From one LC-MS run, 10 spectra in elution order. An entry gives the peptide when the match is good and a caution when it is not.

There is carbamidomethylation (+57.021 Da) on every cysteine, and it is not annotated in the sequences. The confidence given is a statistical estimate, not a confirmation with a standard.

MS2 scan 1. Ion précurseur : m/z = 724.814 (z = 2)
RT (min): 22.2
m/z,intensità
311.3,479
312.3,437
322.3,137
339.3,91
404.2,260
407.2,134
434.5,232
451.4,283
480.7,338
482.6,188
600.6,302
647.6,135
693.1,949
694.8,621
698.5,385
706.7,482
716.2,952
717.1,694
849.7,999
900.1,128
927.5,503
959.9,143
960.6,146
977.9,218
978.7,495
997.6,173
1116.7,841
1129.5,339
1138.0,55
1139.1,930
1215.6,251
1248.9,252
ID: not identified
Neutral mass: 1447.613 Da

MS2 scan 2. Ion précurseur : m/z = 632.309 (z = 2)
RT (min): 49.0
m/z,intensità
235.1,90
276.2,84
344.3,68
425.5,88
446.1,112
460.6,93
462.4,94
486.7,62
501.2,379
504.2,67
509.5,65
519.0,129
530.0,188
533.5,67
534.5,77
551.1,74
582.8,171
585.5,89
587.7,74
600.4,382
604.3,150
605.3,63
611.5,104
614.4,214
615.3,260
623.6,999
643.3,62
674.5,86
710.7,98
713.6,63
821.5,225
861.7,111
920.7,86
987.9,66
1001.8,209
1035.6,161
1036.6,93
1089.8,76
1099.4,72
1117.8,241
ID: not identified
Neutral mass: 1262.603 Da

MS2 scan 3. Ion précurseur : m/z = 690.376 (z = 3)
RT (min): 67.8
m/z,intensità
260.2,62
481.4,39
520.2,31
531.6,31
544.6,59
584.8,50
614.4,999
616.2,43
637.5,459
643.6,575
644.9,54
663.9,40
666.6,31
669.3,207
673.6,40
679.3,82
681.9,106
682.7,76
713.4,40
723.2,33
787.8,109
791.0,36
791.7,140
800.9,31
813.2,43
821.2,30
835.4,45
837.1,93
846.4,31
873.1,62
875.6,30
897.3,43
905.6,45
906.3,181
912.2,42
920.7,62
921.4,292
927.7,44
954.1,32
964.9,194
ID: no confident match
Neutral mass: 2068.106 Da

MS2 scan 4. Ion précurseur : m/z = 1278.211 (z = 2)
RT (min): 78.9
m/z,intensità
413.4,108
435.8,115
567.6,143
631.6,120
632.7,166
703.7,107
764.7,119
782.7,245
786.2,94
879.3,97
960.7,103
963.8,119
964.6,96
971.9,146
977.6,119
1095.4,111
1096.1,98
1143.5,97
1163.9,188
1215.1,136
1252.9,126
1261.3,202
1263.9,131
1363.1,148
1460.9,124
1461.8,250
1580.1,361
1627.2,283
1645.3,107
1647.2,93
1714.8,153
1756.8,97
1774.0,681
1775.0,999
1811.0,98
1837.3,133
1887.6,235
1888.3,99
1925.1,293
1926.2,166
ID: AKGVSLLLPTDVVVADKFAPDANSK
Confidence: 90%
Share of listed intensity explained: 33%
Protein: Phosphoglycerate kinase 1, chloroplastic (PGK1, Q9LD57)
Neutral mass: 2554.407 Da
Order taken from the database: A1-L8, P9-D11, A15-D16, K17-A19, P20-K25
Fragment ions: 631.6: y6 | 764.7: b8-H2O | 782.7: b8 | 960.7: y9-NH3 | 963.8: b10-NH3 | 977.6: y9 | 1163.9: y11 | 1460.9: y14 | 1774.0: y17 | 1837.3: b18-NH3 | 1925.1: b19 | 1926.2: b19 13C

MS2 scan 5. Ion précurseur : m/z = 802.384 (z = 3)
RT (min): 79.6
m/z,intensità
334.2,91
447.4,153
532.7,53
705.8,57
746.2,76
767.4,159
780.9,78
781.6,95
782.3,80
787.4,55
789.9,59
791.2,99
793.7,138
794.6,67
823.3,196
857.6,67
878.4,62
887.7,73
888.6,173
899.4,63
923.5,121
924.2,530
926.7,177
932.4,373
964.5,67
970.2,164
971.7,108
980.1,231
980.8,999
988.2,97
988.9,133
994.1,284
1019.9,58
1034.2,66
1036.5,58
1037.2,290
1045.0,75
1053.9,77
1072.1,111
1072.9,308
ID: DM[+15.9949]AIIAMGIEIESHEFDPVGSK
Confidence: 90%
Share of listed intensity explained: 19%
Protein: Glutathione S-transferase F6 (GSTF6, P42760)
Neutral mass: 2404.130 Da
Order taken from the database: D1-M2, A6-I9, E10-H14, E15-K22
Fragment ions: 334.2: b3 | 447.4: b4 | 878.4: y8 | 923.5: y17++ | 932.4: b9 | 980.1: y18++ | 1036.5: y19++ | 1072.1: y20++

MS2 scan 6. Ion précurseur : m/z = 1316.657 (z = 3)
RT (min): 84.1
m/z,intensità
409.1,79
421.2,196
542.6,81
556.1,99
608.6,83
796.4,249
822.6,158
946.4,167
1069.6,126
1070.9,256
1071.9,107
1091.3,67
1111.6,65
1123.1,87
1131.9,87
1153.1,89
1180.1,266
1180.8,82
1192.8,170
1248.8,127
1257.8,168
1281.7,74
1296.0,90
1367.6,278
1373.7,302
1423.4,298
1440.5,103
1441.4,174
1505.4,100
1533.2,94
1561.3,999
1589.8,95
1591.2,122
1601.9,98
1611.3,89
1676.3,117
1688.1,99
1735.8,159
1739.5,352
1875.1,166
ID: ISALSEAGVIYVMTHDSIGLGEDGPTHQPIEHIASFR
Confidence: 60%
Neutral mass: 3946.949 Da
Fragment ions: 409.1: y3 | 946.4: y17++ | 1069.6: y9 | 1367.6: b27-H2O++ or b27-NH3++ | 1440.5: b28++ | 1589.8: y14

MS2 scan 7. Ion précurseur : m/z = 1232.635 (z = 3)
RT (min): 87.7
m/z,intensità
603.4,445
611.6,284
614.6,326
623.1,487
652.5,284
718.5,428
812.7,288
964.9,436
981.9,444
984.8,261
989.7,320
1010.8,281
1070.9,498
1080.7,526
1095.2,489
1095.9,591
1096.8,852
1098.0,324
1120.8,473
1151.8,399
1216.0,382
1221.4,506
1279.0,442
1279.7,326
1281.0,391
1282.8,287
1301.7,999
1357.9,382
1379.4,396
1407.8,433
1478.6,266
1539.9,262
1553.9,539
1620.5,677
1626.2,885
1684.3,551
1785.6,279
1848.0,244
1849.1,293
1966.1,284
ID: IVSDRNPSNLPWGELGIDLVIEGTGVFVDRDGAGK
Confidence: 90%
Share of listed intensity explained: 23%
Neutral mass: 3694.883 Da
Order taken from the database: I1-L10, P11-I17, D18-I21, G25-V26, F27-V28, R30-K35
Fragment ions: 603.4: y6 | 611.6: y12++ | 718.5: y7 | 964.9: y9 | 1096.8: b10 | 1120.8: y11 | 1279.0: y13 | 1407.8: y14 | 1848.0: y18

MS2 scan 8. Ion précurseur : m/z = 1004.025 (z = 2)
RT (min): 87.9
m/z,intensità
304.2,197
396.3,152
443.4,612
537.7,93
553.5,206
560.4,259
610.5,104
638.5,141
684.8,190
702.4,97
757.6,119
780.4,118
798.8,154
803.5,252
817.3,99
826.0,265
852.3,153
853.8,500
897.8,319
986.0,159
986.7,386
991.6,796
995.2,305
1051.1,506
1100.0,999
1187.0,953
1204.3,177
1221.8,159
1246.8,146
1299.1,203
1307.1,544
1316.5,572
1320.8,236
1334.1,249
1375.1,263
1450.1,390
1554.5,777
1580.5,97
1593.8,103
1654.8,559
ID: GPGTTMEFSVTLVEQLLGK
Confidence: 90%
Share of listed intensity explained: 30%
Neutral mass: 2006.035 Da
Order taken from the database: G1-T5, M6-E7, V10-L12, Q15-K19
Fragment ions: 396.3: b5-H2O | 803.5: b8-H2O | 995.2: p-H2O++ | 1100.0: y10 | 1187.0: y11 | 1221.8: b12 | 1320.8: b13 | 1334.1: y12 | 1450.1: b14 | 1593.8: y14

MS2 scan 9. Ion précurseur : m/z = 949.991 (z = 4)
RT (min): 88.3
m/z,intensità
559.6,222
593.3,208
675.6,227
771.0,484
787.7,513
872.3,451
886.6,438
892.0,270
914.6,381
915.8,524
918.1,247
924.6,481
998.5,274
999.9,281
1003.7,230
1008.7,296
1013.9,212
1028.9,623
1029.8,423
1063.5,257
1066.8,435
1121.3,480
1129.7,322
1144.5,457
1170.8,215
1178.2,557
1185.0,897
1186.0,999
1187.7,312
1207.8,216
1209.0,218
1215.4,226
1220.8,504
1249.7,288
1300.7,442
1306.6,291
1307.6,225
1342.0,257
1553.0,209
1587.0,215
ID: HETCYQIALAIKDEVEDLEKGGIGVIQIDEAALR
Confidence: 90%
Share of listed intensity explained: 48%
Neutral mass: 3795.935 Da
Order taken from the database: H1-A8, L9-A10, K12-E14, E16-D17, L18-E19, K20-I23, G24-V25, I28-D29, E30-R34
Fragment ions: 559.6: y5 | 593.3: y11++ | 787.7: y7 | 886.6: b15++ | 892.0: y17++ | 914.6: b7-H2O | 915.8: y8 | 999.9: b17-H2O++ | 1003.7: b8 | 1008.7: b17++ | 1013.9: y19++ | 1028.9: y9 | 1029.8: y9 13C | 1063.5: y20++ | 1129.7: b19++ | 1170.8: b10-NH3 or b32+++ | 1185.0: y11 | 1187.7: b10 | 1300.7: b11

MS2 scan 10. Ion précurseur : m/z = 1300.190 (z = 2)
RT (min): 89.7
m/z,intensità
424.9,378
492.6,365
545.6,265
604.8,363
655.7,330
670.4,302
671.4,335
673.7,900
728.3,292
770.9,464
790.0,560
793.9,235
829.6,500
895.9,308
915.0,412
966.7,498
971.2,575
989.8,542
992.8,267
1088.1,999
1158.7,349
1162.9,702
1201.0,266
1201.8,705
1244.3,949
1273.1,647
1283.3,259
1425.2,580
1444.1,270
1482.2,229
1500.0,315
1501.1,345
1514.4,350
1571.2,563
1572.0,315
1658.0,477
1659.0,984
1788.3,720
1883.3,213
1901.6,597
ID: LYEFFLESAGEILVEADKLGISR
Confidence: 90%
Share of listed intensity explained: 29%
Protein: Allene oxide synthase, chloroplastic (CYP74A, Q96242)
Neutral mass: 2598.365 Da
Order taken from the database: L1-E7, G10-I12, V14-D17, L19-R23
Fragment ions: 545.6: y5 | 673.7: y6 | 829.6: y16++ | 1088.1: y10 | 1201.0: y11 | 1482.2: y14-H2O | 1500.0: y14 | 1501.1: y14 13C | 1571.2: y15 | 1572.0: y15 13C | 1658.0: y16 | 1883.3: y18-NH3

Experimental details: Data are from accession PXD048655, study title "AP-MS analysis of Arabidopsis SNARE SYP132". The sample was sourced from Arabidopsis thaliana. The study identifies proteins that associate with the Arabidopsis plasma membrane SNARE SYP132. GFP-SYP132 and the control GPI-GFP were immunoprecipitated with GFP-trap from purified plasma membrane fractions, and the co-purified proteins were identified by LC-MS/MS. Conditions of this sample: material: plasma membrane fraction, GFP-trap co-immunoprecipitate. Peptides were generated by digestion with trypsin. Instrument and fragmentation method: LTQ Orbitrap Elite, CID. The fragment scans are low resolution (about ±0.5 m/z).